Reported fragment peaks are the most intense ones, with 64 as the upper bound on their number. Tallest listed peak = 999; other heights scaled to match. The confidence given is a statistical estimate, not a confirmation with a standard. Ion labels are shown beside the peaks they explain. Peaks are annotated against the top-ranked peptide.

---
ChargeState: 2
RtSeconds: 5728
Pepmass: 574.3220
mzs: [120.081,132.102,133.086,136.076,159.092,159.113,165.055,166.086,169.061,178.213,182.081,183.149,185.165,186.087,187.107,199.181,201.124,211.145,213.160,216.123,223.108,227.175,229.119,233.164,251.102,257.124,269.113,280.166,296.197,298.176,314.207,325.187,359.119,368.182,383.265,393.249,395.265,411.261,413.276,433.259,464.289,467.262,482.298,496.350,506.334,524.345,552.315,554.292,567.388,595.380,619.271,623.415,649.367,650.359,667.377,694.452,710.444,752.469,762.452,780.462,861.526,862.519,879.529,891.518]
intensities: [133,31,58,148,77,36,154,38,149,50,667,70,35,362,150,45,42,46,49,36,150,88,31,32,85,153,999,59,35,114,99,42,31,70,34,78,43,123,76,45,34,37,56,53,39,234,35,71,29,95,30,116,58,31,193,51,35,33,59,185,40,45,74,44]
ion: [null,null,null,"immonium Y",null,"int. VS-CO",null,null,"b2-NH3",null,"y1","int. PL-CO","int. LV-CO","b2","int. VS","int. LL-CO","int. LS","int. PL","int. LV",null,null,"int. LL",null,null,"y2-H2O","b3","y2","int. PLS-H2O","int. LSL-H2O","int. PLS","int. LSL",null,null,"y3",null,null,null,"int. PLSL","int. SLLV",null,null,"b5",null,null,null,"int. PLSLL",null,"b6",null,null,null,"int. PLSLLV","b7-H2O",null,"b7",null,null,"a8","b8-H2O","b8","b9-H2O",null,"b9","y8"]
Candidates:
  GQAPLSLLVSY, probability 0.99
Mods: none
Chemical formula: C53H86N12O16
Theoretical neutral mass: 1146.6285 Da
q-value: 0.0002
Source protein: Vitamin D-binding protein (GC, P02774)
Position in protein: 168-178
Taxon: Homo sapiens

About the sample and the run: Biological source: Homo sapiens. Recorded for this sample: extract: HLA-I bound peptides (immunoprecipitation). The peptides under study were measured in the absence of a protease digestion step. Instrument = Orbitrap Fusion Lumos; fragmentation = HCD.